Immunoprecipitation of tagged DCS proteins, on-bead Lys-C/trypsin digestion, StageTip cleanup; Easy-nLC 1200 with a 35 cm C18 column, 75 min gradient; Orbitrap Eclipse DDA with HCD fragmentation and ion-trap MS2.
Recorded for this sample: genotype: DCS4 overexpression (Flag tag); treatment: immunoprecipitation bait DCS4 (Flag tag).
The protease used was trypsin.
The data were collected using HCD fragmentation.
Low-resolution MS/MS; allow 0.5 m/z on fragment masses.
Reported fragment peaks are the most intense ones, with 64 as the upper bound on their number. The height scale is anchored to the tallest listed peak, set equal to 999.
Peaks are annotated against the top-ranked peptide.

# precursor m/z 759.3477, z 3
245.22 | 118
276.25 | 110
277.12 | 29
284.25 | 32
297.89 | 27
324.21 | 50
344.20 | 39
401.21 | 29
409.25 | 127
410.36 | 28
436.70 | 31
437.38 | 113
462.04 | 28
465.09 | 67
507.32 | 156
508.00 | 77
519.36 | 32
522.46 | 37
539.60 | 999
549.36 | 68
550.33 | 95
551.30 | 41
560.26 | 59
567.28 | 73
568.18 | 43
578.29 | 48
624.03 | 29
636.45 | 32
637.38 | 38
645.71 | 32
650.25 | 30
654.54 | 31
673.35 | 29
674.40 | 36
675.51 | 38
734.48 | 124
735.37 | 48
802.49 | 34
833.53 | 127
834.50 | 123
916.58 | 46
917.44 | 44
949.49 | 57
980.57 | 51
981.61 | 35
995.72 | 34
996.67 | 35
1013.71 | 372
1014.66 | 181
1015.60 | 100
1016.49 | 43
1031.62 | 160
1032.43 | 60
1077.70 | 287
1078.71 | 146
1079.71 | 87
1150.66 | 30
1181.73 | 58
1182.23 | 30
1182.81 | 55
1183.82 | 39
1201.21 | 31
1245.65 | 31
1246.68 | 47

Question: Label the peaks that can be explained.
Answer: 276.25 (y2) | 734.48 (y6) | 833.53 (y7) | 980.57 (y8) | 1077.70 (y9) | 539.60 (y9++) | 1245.65 (y11) | 567.28 (b5) | 654.54 (b6) | 916.58 (b8) | 1031.62 (b9) | 437.38 (b4-NH3) | 549.36 (b5-H2O) | 550.33 (b5-NH3) | 636.45 (b6-H2O) | 637.38 (b6-NH3) | 1013.71 (b9-H2O) | 551.30 (b5-NH3 isotope) | 735.37 (y6 isotope) | 981.61 (y8 isotope) | 1014.66 (b9-H2O isotope) | 1032.43 (b9 isotope) | 1078.71 (y9 isotope)

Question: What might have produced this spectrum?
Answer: QPDLLSM[Oxidation]DDPAPM[Oxidation]VSELEEK (prob. 99%)

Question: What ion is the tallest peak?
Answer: The peak at m/z 539.60 is the ion y9++, which here means the last 9 residues (PMVSELEEK), charge 2+.

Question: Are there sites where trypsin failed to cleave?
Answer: It has none.

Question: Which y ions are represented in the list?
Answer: y2, y6, y7, y8, y9 and y11.

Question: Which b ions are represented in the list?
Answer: b5, b6, b8 and b9.